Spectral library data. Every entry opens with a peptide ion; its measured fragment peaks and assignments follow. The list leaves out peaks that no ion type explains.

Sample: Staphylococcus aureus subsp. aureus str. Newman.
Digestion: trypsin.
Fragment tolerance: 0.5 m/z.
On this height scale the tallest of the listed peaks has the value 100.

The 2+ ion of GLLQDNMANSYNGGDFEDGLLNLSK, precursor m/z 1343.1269
mass_to_charge:574.40; RelativeIntensity:55; label:y5
mass_to_charge:744.49; RelativeIntensity:71; label:y7
mass_to_charge:772.57; RelativeIntensity:26; label:b7
mass_to_charge:859.53; RelativeIntensity:58; label:y8
mass_to_charge:860.64; RelativeIntensity:26; label:y8 iso1
mass_to_charge:1044.55; RelativeIntensity:28; label:b10
mass_to_charge:1135.74; RelativeIntensity:53; label:y10
mass_to_charge:1136.77; RelativeIntensity:34; label:y10 iso1
mass_to_charge:1190.69; RelativeIntensity:35; label:b11-NH3
mass_to_charge:1191.85; RelativeIntensity:32; label:b11-NH3 iso1
mass_to_charge:1250.80; RelativeIntensity:33; label:y11
mass_to_charge:1307.88; RelativeIntensity:51; label:y12
mass_to_charge:1364.88; RelativeIntensity:63; label:y13
mass_to_charge:1478.89; RelativeIntensity:100; label:y14
mass_to_charge:1479.96; RelativeIntensity:64; label:y14 iso1
mass_to_charge:1641.92; RelativeIntensity:52; label:y15
mass_to_charge:1643.08; RelativeIntensity:53; label:y15 iso1
mass_to_charge:1728.93; RelativeIntensity:58; label:y16
mass_to_charge:1729.96; RelativeIntensity:73; label:y16 iso1
mass_to_charge:1842.92; RelativeIntensity:42; label:y17
mass_to_charge:1843.99; RelativeIntensity:56; label:y17 iso1
mass_to_charge:1914.04; RelativeIntensity:29; label:y18
Assignment confidence: 0.99